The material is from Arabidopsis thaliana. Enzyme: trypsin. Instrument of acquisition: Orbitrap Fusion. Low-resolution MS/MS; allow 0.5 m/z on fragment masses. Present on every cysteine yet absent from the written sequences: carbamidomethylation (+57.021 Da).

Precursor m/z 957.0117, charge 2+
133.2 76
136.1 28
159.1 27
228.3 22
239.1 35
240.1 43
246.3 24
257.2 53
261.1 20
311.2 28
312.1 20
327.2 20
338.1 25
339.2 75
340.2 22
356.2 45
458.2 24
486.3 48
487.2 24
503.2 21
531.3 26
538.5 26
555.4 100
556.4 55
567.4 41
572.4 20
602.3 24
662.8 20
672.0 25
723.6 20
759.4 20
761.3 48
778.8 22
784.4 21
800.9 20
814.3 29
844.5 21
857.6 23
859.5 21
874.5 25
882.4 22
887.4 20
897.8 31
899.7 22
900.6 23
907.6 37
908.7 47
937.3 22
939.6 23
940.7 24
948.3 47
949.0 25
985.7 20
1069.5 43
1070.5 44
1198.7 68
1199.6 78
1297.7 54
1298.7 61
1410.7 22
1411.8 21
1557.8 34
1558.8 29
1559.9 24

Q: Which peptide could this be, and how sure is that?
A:
* QQVFIVEGDLNDGPLLR	0.99

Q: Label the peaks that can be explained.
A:
y5 555.4
y7 784.4
y10 1069.5
y11 1198.7
y12 1297.7
y13 1410.7
y14 1557.8
b2 257.2
b3 356.2
b4 503.2
b7 844.5
y5-NH3 538.5
b2-H2O 239.1
b2-NH3 240.1
b3-H2O 338.1
b3-NH3 339.2
b4-NH3 486.3
p-H2O++ 948.3
y13 isotope 1411.8
y14 isotope 1558.8

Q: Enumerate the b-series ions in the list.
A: b2, b3, b4 and b7.

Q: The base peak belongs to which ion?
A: m/z 555.4 is y5: the last 5 residues (GPLLR), charge 1+.

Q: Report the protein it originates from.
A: UDP-glucuronate 4-epimerase 6 (GAE6, Q9LIS3), residues 163 to 179.

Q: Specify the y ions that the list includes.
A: y5, y7, y10, y11, y12, y13 and y14.